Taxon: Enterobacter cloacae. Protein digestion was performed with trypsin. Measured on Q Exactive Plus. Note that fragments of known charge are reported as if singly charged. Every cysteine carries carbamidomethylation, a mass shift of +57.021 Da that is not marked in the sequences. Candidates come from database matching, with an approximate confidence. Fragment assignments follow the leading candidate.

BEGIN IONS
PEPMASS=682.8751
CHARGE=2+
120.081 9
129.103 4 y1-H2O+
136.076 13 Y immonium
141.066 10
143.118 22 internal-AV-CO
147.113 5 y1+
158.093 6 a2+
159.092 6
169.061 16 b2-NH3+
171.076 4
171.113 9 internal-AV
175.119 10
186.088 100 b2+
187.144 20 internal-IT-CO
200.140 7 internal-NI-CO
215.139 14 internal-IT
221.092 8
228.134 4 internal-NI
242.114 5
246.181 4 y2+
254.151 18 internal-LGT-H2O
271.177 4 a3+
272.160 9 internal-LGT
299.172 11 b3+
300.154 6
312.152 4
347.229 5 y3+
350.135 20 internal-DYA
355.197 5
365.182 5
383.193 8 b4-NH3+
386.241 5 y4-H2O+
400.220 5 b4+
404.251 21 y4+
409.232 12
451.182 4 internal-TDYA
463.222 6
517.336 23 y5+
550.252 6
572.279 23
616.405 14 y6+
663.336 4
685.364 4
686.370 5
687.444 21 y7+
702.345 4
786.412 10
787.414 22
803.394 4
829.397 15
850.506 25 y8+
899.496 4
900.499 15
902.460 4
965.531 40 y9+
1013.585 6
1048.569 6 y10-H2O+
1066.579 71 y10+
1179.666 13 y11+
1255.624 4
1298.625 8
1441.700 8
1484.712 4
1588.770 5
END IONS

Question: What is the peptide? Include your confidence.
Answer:
  ANITDYAVLGTVK: 0.99

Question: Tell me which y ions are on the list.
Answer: y1, y2, y3, y4, y5, y6, y7, y8, y9, y10 and y11.

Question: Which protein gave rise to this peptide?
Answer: Isoleucine--tRNA ligase (ileS, A0A7H8U9I7), residues 285 to 297.

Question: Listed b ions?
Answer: b2, b3 and b4.